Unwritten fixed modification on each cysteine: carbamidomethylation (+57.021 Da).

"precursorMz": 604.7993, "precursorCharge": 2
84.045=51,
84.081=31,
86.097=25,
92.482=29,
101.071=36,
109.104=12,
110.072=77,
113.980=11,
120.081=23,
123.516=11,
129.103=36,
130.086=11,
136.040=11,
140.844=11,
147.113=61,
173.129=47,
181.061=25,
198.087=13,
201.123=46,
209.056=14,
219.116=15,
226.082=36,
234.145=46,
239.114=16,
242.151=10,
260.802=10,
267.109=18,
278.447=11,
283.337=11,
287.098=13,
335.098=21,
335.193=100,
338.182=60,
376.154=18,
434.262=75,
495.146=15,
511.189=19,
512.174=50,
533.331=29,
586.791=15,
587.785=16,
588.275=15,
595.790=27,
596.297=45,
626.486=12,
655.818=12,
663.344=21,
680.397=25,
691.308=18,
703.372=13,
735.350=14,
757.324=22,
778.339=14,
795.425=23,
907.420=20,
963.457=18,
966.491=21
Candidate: QNGNDFVVTSK
Confidence: 99%
Close rivals: none
Modified residues: none; Precursor error: +0.6 ppm; Explained intensity: 55%; Bonds covered: 8 of 10; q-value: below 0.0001
Marked peaks: 84.05 Q-NH3 immonium, 84.08 K-NH3 immonium, 101.07 a1, 120.08 F immonium, 129.10 y1-H2O, 130.09 y1-NH3, 147.11 y1, 173.13 int VT-CO, 201.12 int VT, 226.08 b2-NH3, 234.15 y2, 287.10 int GND, 335.19 y3, 434.26 y4, 511.19 b5-H2O, 512.17 b5-NH3, 533.33 y5, 595.79 precursor-H2O²⁺, 680.40 y6, 757.32 b7-H2O, 795.43 y7, 966.49 y9

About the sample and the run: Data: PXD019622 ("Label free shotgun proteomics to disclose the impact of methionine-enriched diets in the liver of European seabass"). The material is from Dicentrarchus labrax. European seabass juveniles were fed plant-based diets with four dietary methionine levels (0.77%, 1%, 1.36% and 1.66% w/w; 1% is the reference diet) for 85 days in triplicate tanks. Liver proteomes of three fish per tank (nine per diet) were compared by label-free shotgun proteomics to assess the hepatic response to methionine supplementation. Recorded for this sample: material: liver; time: 85 days of feeding. Enzyme: trypsin. Run on Q Exactive.